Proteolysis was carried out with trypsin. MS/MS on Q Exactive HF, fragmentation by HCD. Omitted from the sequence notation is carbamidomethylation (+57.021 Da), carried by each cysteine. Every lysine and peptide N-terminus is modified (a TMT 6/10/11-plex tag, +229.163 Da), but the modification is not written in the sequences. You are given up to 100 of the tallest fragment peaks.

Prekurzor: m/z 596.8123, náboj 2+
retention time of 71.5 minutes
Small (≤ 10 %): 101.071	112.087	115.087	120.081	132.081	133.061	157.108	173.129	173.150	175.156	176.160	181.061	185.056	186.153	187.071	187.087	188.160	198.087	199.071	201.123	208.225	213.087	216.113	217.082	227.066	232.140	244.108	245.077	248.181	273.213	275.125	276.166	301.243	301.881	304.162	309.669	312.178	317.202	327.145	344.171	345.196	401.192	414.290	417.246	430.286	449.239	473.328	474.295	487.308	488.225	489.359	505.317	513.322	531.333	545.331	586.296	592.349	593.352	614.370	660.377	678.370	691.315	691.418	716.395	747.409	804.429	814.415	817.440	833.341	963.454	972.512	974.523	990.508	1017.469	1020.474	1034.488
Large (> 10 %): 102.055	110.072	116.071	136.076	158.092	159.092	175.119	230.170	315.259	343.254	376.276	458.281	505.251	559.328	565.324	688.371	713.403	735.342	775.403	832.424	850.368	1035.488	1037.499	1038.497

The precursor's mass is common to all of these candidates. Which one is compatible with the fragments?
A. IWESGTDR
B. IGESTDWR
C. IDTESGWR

IDTESGWR, choice C. Matching the b and y ions to the spectrum gives 3 for A, 4 for B and 10 for C.

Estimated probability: 99%
Ions assigned:
- imm(E), 102.055
- imm(R-17), 112.087
- y1-18, 157.108
- y1-17, 158.092
- imm(W), 159.092
- y1, 175.119
- intact tag, 230.170
- a1, 315.259
- b1, 343.254
- y2-17, 344.171
- y3-17, 401.192
- a2, 430.286
- b2, 458.281
- y4-17, 488.225
- y4, 505.251
- a3, 531.333
- b3, 559.328
- a4, 660.377
- b4, 688.371
- y6, 735.342
- a5, 747.409
- b5, 775.403
- a6, 804.429
- b6-18, 814.415
- b6, 832.424
- y7-17, 833.341
- y7, 850.368